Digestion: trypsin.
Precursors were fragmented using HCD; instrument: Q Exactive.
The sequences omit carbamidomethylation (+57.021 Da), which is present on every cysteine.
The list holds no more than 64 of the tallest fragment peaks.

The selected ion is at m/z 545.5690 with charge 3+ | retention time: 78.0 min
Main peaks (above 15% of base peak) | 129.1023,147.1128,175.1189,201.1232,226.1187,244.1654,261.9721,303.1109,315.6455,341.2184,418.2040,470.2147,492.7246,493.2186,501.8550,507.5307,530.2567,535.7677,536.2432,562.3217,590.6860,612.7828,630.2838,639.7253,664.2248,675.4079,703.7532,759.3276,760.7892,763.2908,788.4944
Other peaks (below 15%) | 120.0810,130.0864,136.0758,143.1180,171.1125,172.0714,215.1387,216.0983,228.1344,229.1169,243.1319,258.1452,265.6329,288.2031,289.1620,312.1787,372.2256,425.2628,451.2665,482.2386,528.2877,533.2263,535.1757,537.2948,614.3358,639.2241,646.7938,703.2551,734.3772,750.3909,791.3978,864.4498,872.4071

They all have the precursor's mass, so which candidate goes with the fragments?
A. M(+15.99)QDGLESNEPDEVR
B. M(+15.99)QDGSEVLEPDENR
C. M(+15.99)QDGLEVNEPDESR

Pick B, M(+15.99)QDGSEVLEPDENR.

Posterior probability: 0.99
Interpreted peaks:
y1+ 175.1189
y2+ 289.1620
y5++ 315.6455
y3+ 418.2040
y4+ 533.2263
b5+ 535.1757
y5+ 630.2838
b6+ 664.2248
y6+ 759.3276
b7+ 763.2908
y7+ 872.4071